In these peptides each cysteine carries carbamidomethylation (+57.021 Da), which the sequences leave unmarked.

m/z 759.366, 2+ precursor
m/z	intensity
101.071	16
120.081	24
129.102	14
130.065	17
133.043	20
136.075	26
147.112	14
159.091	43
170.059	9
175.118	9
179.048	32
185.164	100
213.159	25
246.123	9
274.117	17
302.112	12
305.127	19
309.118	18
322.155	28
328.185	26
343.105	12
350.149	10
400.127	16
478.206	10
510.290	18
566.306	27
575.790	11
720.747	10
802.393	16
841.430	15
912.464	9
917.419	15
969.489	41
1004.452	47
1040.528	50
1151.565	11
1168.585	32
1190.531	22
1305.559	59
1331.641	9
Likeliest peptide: WYQAGAFQPFFR (high)
Formula: C76H96N18O16
Theoretical neutral mass: 1516.7252 Da
From protein: Neutral alpha-glucosidase AB (LOC116288965, A0A6P8HGI2)
Measured neutral mass: 1516.717 Da
Stretches of unproven order: F7-Q8, P9-F11
Identified fragments: y9 1040.528, Imm-W 159.091, y8 969.489, y10 1168.585, a2 322.155, y4 566.306, Imm-Y 136.075, Imm-F 120.081, Imm-Q 101.071, y6 841.430, y10-NH3 1151.565, b2 350.149, b3 478.206, y11 1331.641, y1 175.118, y7 912.464

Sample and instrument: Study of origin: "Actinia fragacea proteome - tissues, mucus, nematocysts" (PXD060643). In terms of species, the sample is from Actinia fragacea. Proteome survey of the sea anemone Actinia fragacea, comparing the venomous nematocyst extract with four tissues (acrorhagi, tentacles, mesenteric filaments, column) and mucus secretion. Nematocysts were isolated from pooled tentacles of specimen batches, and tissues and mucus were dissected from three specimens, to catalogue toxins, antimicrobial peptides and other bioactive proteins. Cleavage enzyme: trypsin. Instrument used: Q Exactive HF.